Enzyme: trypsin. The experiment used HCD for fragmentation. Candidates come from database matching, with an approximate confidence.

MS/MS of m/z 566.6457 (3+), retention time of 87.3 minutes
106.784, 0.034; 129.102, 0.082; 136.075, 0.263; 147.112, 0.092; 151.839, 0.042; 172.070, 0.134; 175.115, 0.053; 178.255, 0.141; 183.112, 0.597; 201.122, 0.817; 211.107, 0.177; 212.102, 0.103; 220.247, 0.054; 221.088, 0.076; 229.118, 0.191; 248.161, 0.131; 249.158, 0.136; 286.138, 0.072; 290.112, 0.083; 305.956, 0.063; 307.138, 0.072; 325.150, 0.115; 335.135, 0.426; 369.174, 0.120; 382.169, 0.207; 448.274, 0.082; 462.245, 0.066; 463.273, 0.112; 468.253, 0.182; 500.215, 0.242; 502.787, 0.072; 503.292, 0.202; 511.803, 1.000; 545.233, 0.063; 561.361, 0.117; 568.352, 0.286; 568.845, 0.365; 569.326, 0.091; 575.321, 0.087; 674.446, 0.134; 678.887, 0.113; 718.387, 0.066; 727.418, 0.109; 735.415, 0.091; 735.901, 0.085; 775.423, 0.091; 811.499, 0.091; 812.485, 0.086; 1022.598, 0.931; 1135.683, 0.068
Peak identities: y1 +K = 147.112, y2 +T = 248.161, y4 +SL = 448.274, y5 +I = 561.361, y6 +L = 674.446, y7 +H = 811.499, y8^2 +N = 463.273, y9 +P = 1022.598, y9^2 = 511.803, y10 +I = 1135.683, y13^2 +NGY = 735.415, b2 +EV = 229.118, y1-H2O = 129.102, y9-NH3^2 = 503.292, b2-H2O = 211.107, b3-H2O = 325.150, b4-H2O = 382.169, b5-H2O = 545.233, a2 = 201.122, int(NG) = 172.070, int(PN) = 212.102, int(NGY) = 335.135, int(IPNH) = 462.245, Y immonium = 136.075
Match: EVNGYIPNHLISLTK - firm, 99%
Theoretical neutral mass: 1696.9148 Da | Explained intensity: 62% | Cleavages seen: 10 of 14 | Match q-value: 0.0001 | Measured neutral mass: 1696.915 Da | Order taken from the database: E1-V2, N3-Y5, S12-L13